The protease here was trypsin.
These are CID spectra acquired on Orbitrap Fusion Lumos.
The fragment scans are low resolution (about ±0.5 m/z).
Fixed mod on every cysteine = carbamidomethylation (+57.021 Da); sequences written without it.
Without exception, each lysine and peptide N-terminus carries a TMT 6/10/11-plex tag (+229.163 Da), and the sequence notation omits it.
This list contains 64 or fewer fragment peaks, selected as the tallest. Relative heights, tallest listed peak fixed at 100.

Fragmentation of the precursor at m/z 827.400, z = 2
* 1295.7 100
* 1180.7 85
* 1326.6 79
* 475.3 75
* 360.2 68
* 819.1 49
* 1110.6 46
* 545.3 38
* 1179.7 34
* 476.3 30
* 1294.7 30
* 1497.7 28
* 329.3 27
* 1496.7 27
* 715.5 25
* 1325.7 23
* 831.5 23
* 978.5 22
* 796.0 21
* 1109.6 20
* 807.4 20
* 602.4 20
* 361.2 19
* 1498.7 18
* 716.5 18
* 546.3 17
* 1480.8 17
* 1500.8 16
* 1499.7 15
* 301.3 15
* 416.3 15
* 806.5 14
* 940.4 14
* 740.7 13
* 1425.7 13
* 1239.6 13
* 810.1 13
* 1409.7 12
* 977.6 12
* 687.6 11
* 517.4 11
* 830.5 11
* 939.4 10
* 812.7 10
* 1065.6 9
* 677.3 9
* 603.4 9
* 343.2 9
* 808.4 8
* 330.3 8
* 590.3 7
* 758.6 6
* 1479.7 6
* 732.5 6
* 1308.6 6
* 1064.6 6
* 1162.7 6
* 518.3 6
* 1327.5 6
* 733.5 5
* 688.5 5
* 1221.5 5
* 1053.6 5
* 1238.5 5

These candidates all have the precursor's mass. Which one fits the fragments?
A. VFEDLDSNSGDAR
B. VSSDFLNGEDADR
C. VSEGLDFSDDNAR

Option C.

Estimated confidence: 99%
Fragment annotation: y4+ 475.3, y3+ 360.2, b3+ 545.3, b9+ 1179.7, y4+ iso1 476.3, b10+ 1294.7, b1+ 329.3, b5+ 715.5, y12+ 1325.7, y10+ 1109.6, y7-NH3+ 807.4, b4+ 602.4, y3+ iso1 361.2, b3+ iso1 546.3, a1+ 301.3, b2+ 416.3, b7+ 977.6, a3+ 517.4, b6+ 830.5, y8+ 939.4, y6+ 677.3, b4+ iso1 603.4, y3-NH3+ 343.2, y7-NH3+ iso1 808.4, y5+ 590.3, b12+ 1479.7, y12-NH3+ 1308.6, b8+ 1064.6, b9-NH3+ 1162.7, y11-NH3+ 1221.5, y11+ 1238.5